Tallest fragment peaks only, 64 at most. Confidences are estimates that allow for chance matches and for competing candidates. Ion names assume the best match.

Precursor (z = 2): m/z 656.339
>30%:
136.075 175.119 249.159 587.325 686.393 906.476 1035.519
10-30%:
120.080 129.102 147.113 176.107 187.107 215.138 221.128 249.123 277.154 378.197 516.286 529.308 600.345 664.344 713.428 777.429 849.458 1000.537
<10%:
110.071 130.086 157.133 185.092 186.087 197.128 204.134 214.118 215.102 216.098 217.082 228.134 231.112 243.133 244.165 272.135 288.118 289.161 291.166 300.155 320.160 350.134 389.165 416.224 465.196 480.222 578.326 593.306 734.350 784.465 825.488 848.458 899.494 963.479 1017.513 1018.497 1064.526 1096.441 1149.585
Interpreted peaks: 175.119: y1 | 289.161: y2 | 516.286: y4 | 587.325: y5 | 686.393: y6 | 849.458: y7 | 906.476: y8 | 1035.519: y9 | 277.154: b2 | 272.135: y2-NH3 | 1017.513: y9-H2O | 1018.497: y9-NH3 | 249.159: a2 | 186.087: internal-AN | 215.138: internal-LE-CO | 228.134: internal-NL | 243.133: internal-LE | 300.155: internal-LEG | 320.160: internal-GYV | 350.134: internal-EGY | 136.075: imm(Y)
Rank 1: YLEGYVANLNR
Estimated probability: 0.99
PTMs: none
Formula: C59H90N16O18
Matched intensity: 54%
Backbone bonds with an ion: 8 of 10
Protein: cGMP-dependent protein kinase 2 (PRKG2, Q13237)
Species: Homo sapiens
Order not shown by the fragments: Y1-L2, N8-L9

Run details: Species: Homo sapiens. Conditions of this sample: clinical group: histologically normal; time: adult; material: prostate; extract: basic reversed-phase peptide fractionation; method: basic reversed-phase fractionation, LTQ Orbitrap Elite; fraction: 18. The protease here was trypsin. Fragmentation: HCD.